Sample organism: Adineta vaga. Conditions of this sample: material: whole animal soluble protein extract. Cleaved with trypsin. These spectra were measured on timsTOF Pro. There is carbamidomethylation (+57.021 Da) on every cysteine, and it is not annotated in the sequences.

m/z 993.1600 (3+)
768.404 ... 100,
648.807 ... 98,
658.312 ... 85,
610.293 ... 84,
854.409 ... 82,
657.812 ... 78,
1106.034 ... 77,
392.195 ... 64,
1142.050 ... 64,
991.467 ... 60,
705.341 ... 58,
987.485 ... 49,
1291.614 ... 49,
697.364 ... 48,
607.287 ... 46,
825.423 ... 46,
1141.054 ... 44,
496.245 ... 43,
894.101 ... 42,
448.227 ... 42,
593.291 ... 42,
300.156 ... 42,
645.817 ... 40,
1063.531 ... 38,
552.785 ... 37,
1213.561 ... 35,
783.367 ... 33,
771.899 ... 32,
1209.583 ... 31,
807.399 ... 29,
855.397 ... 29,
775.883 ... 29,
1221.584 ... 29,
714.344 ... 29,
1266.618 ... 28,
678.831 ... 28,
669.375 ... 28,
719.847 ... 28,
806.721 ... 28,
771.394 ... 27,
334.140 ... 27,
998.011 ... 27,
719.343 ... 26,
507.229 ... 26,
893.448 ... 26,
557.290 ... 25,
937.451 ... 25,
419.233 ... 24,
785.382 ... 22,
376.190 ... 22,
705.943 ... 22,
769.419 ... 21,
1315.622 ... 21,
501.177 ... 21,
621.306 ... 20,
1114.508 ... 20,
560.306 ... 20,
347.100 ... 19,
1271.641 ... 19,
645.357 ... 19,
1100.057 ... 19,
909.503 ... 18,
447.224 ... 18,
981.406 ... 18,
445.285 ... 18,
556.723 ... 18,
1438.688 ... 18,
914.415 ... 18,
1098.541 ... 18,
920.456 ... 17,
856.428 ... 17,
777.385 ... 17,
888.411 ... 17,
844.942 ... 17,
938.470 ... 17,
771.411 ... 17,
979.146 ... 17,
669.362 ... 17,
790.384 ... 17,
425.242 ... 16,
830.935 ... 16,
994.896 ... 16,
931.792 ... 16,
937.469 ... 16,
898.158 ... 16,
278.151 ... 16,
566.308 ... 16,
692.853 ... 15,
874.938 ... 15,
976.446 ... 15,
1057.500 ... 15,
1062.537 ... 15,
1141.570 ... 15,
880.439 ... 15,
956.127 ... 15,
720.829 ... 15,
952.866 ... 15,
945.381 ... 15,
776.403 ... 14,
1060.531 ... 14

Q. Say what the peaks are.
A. 278.151 -> y2, 392.195 -> y3, 507.229 -> y4, 783.367 -> y6, 854.409 -> y7, 991.467 -> y8, 496.245 -> y8^2+, 552.785 -> y9^2+, 610.293 -> y10^2+, 645.817 -> y11^2+, 719.343 -> y12^2+, 775.883 -> y13^2+, 1141.054 -> y20^2+, 1209.583 -> y21^2+, 893.448 -> y23^3+, 300.156 -> b3, 447.224 -> b4, 560.306 -> b5, 697.364 -> b6, 768.404 -> b7, 825.423 -> b8, 1114.508 -> b10, 1213.561 -> b11, 607.287 -> b11^2+, 657.812 -> b12^2+, 714.344 -> b13^2+, 937.469 -> b17^2+, 1062.537 -> b19^2+, 807.399 -> b8-H2O, 648.807 -> b12-H2O^2+, 705.341 -> b13-H2O^2+, 669.375 -> a6, 987.485 -> parent-NH3^3+, 334.140 -> internal ADF, 347.100 -> internal GCE, 445.285 -> internal ILFA, 658.312 -> b12^2+ isotope, 719.847 -> y12^2+ isotope

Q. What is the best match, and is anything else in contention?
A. IADFLHAGCEVTILFADLHAYLDNMK
Est. probability: 0.99
Could also be: none found